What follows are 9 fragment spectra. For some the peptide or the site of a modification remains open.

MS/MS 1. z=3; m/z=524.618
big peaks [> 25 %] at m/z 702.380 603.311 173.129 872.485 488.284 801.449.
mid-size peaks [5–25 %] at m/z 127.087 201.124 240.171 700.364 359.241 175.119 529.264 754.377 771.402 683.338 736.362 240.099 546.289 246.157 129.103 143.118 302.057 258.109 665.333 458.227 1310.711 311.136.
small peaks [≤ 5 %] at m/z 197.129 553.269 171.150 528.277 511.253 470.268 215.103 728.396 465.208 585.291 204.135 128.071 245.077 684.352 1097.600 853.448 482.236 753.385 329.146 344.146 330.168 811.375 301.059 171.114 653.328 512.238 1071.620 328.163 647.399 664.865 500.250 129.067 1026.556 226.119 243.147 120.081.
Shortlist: not identified
Precursor neutral mass: 1570.832 Da

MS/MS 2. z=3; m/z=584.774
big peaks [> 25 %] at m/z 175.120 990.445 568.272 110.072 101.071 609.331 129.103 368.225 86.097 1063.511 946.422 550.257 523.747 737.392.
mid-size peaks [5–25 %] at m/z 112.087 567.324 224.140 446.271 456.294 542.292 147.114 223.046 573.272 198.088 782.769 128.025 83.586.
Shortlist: unassigned
Precursor neutral mass: 1751.300 Da

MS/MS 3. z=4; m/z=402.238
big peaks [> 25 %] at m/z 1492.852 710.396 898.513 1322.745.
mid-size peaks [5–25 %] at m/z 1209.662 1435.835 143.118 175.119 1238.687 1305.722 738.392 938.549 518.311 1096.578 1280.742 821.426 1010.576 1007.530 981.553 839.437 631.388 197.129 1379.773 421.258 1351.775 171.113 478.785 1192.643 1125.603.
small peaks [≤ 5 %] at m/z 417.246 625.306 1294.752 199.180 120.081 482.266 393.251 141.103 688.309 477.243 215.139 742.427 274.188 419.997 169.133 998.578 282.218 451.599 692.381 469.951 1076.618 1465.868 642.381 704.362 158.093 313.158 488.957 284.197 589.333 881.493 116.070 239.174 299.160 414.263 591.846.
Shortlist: not identified
Precursor neutral mass: 1604.923 Da

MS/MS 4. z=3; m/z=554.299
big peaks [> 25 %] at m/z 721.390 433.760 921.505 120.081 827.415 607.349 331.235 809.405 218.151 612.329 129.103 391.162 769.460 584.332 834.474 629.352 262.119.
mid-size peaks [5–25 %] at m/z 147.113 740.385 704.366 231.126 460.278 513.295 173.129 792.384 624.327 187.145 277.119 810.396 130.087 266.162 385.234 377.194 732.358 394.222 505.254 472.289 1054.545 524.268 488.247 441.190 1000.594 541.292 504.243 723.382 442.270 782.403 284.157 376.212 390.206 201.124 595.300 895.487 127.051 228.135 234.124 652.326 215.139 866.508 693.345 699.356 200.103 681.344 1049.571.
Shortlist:
* KHQFAQSLNFEIAK (99%)
Precursor neutral mass: 1659.875 Da
Labelled peaks: F immonium at 120.081 | y_1-18 at 129.103 | y_1-17 at 130.087 | y_1 at 147.113 | internal AQ at 200.103 | y_2-17 at 201.124 | y_2 at 218.151 | internal LN at 228.135 | internal NF-28 at 234.124 | internal NF at 262.119 | b_2 at 266.162 | internal FE at 277.119 | y_3 at 331.235 | b_3-18 at 376.212 | b_3-17 at 377.194 | internal FEI at 390.206 | internal NFE at 391.162 | b_3 at 394.222 | y_4-18 at 442.270 | y_4 at 460.278 | internal LNFE at 504.243 | a_4 at 513.295 | b_4-17 at 524.268 | b_4 at 541.292 | a_5 at 584.332 | b_5-17 at 595.300 | y_5 at 607.349 | b_5 at 612.329 | y_6-17 at 704.366 | y_6 at 721.390 | b_6 at 740.385 | b_7-18 at 809.405 | b_7-17 at 810.396 | b_7 at 827.415 | y_7 at 834.474 | y_8 at 921.505 | y_9 at 1049.571 | b_9 at 1054.545

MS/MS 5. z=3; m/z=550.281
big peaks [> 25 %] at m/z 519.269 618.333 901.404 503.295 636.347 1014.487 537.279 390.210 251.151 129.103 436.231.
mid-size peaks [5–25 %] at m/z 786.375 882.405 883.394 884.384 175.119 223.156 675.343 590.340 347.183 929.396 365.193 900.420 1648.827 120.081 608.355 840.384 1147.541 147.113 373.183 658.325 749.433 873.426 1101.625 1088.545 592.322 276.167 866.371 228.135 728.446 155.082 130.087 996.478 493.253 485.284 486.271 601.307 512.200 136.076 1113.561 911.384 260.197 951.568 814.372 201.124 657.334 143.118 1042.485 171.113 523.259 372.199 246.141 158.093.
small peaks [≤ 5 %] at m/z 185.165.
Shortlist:
* SVKSVM(ox)GAKSNGNPEK (30%)
* AVDGAIAEM(ox)QKDGSLK (5%)
* anything else (65%)
Precursor neutral mass: 1647.821 Da
Labelled peaks under the best match: y_1-18 at 129.103 | y_1-17 at 130.087 | y_1 at 147.113 | b_5^2+ at 251.151 | y_7^2+ at 373.183 | y_6 at 658.325 | y_8 at 873.426 | b_11-17 at 1088.545 | parent at 1648.827

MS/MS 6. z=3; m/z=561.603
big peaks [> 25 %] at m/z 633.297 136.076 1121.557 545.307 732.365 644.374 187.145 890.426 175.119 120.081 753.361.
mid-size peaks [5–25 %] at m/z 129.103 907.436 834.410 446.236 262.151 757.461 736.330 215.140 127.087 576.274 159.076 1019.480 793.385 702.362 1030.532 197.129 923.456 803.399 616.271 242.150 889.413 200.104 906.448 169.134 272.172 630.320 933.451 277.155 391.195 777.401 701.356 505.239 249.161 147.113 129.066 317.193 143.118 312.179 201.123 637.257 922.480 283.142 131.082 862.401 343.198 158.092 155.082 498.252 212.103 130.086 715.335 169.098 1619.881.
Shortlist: unidentified
Precursor neutral mass: 1681.787 Da

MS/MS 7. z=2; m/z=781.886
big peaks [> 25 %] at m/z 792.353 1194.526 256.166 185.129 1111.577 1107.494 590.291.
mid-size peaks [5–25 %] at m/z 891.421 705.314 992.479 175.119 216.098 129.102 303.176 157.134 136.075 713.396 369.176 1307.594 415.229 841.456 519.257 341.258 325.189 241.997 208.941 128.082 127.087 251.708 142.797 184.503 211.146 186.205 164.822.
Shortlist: no reliable match
Precursor neutral mass: 1561.757 Da

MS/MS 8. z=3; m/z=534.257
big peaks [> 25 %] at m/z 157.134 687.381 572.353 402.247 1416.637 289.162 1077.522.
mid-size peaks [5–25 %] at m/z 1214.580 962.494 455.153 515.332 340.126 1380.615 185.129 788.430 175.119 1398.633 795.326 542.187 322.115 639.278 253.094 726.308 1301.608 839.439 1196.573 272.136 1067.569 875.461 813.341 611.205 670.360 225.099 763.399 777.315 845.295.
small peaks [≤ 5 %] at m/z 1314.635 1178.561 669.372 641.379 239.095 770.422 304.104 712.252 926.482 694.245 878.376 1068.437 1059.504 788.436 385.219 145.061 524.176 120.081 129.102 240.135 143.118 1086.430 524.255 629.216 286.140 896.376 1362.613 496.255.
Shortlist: not identified
Precursor neutral mass: 1599.749 Da

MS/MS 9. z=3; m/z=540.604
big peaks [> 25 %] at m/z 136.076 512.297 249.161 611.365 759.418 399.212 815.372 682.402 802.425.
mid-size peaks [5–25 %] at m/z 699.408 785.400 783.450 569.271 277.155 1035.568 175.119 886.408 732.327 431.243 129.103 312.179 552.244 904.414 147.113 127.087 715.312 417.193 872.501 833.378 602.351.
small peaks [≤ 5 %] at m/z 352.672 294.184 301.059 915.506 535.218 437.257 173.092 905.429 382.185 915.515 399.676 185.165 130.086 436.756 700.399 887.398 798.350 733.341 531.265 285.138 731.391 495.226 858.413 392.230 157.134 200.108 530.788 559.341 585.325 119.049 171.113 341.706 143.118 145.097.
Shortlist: no peptide assigned
Precursor neutral mass: 1618.790 Da

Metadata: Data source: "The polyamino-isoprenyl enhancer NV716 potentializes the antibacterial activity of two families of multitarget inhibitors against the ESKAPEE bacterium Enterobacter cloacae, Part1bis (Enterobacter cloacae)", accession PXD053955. Organism of origin: Enterobacter cloacae. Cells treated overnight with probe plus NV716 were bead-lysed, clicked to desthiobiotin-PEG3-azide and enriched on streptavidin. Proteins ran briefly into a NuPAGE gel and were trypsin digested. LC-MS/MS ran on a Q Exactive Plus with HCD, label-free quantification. The enzyme used for digestion was trypsin. Source instrument: Q Exactive Plus. Note that fragments of known charge are reported as if singly charged.